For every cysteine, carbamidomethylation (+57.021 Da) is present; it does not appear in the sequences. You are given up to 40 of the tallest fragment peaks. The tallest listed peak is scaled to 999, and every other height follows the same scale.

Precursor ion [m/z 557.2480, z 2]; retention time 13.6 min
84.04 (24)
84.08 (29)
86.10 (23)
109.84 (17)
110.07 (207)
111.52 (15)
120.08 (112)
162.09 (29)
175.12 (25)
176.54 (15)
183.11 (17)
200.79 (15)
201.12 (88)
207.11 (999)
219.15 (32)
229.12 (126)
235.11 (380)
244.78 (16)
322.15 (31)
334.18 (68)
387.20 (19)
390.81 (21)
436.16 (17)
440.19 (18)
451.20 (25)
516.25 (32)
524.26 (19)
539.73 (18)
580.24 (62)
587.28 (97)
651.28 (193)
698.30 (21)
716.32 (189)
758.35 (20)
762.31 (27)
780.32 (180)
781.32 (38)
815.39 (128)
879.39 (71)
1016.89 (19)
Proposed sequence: SFVEAEEM[Oxidation]R
Confidence in the match: 0.99
Lower-ranked matches: n/a
Modified residues: oxidation on M8
Theoretical neutral mass: 1112.4808 Da
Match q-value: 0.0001
Species: Helicobacter pylori
Neutral mass: 1112.481 Da
Order not shown by the fragments: S1-F2
Ions assigned: 175.12 = y1; 322.15 = y2; 451.20 = y3; 580.24 = y4; 651.28 = y5; 780.32 = y6; 879.39 = y7; 440.19 = y7 2+; 235.11 = b2; 334.18 = b3; 387.20 = y3-CH4SO; 587.28 = y5-CH4SO; 716.32 = y6-CH4SO; 762.31 = y6-H2O; 815.39 = y7-CH4SO; 516.25 = b5-H2O; 207.11 = a2; 201.12 = int VE-CO; 229.12 = int VE; 84.04 = E-H2O immonium; 120.08 = F immonium

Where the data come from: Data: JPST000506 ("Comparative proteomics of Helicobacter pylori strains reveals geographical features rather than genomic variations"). The digesting enzyme was trypsin.